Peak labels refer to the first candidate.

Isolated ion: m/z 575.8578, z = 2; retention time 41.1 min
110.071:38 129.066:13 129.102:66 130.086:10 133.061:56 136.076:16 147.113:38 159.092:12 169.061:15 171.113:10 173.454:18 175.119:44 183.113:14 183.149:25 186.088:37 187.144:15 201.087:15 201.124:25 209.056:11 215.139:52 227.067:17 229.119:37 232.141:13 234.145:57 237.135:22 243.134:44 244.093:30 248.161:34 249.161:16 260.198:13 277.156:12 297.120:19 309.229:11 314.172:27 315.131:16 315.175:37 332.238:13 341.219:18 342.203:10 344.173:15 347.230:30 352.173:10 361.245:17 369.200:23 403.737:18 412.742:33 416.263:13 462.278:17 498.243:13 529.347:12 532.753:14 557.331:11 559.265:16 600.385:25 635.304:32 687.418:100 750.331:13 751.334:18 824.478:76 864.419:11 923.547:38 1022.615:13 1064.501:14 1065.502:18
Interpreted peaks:
  687.418 y7
  824.478 y8
  175.119 y1
  923.547 y9
  110.071 imm. H
  412.742 y8(2+)
  600.385 y6
  403.737 y8-H2O(2+)
  462.278 y9(2+)
  416.263 y4
  1022.615 y10
  529.347 y5
  309.229 b3-H2O
Ranking:
1. KVVHSALGALR: 0.99
Calculated mass: 1149.6982 Da
Bond coverage: 8 of 10
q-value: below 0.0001
Protein: Aspartate--tRNA ligase (aspS, Q8RGJ4)
Measured neutral mass: 1149.701 Da

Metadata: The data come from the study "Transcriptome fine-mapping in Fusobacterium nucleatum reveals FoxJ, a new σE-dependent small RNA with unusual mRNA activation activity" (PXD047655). Taxon: Fusobacterium nucleatum subsp. nucleatum ATCC 23726. Recorded for this sample: strain: ATCC 23726; material: cells; genome: NZ_CP028109.1. Protein digestion was performed with trypsin. The instrument was Orbitrap Fusion, and the fragmentation method was HCD.